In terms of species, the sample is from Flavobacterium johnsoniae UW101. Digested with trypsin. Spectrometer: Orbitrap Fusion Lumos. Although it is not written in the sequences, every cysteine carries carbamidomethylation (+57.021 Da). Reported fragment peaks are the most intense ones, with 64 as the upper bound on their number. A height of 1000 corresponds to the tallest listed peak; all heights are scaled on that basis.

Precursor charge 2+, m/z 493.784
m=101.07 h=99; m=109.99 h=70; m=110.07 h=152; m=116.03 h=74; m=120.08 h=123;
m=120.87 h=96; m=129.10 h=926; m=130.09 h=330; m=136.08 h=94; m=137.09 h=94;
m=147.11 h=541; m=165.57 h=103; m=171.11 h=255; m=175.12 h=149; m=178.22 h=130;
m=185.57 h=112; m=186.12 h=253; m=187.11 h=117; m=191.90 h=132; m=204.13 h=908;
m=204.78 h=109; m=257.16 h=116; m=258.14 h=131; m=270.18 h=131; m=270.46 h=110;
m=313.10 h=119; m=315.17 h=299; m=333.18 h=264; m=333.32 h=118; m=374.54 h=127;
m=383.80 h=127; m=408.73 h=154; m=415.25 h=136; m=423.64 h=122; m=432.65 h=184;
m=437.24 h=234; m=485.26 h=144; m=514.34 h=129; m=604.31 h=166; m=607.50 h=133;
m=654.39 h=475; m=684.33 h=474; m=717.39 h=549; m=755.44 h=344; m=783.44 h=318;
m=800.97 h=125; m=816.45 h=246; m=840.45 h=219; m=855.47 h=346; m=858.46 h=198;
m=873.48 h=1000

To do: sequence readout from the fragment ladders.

The neutral mass is 985.553 Da for the 2+ precursor at m/z 493.784.

y series (read from the C-terminus; start 19.018, water plus a proton):
y1 147.11: +128.09 = K
y2 204.13: +57.02 = G
y3 333.18: +129.05 = E
y5 604.31: +271.13 = a gap that fits D + R (order open)
y6 717.39: +113.08 = L/I
y7 816.45: +99.06 = V
y8 873.48: +57.03 = G
From the last y ion to the intact peptide (MH+): 113.08 = L/I

b-ion ladder, read starting at the N-terminus, from a single proton (1.007):
b2 171.11: +170.10 = a gap that fits A + V, or G + L/I (order open)
b3 270.18: +99.07 = V
b ion 654.39: +384.21 = residues not identified by this step
b ion 783.44: +129.05 = E
b ion 840.45: +57.01 = G
Last b -> MH+ - H2O (whole peptide): 128.10 = K

The steps fix LGVL[271.13]EGK, where a mass stands for residues that they leave open. Leu and Ile weigh the same, so both are written L.

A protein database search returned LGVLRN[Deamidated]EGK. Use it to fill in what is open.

271.13: RN[Deamidated], 271.128 by calculation
The whole peptide comes to 985.556 Da, against 985.553 measured.

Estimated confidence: high, 99%
Labelled peaks: 147.11: y(1)+ +K | 204.13: y(2)+ +G | 333.18: y(3)+ +E | 604.31: y(5)+ +RN[Deamidated] | 717.39: y(6)+ +L | 816.45: y(7)+ +V | 408.73: y(7)++ | 873.48: y(8)+ +G | 437.24: y(8)++ | 171.11: b(2)+ +LG | 270.18: b(3)+ +V | 654.39: b(6)+ +LRN[Deamidated] | 783.44: b(7)+ +E | 840.45: b(8)+ +G | 129.10: y(1)-H2O+ | 130.09: y(1)-NH3+ | 186.12: y(2)-H2O+ | 187.11: y(2)-NH3+ | 315.17: y(3)-H2O+ | 855.47: y(8)-H2O+ | 755.44: a(7)+